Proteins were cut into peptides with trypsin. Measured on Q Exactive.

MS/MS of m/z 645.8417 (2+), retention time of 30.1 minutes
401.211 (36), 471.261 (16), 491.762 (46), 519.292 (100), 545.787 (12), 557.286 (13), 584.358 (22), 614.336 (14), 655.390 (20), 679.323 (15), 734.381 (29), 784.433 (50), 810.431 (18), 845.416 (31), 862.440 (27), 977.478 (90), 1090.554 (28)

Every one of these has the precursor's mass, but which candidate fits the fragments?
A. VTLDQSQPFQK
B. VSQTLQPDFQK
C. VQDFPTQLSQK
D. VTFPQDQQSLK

VTLDQSQPFQK, labeled A. For the b and y ions, the match counts are 7 for A, 0 for B, 0 for C and 2 for D.

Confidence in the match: confident, 99%
Peaks accounted for:
519.292  y4
977.478  y8
845.416  y7-NH3
734.381  y6
1090.554  y9
862.440  y7
557.286  b5
545.787  y9^2+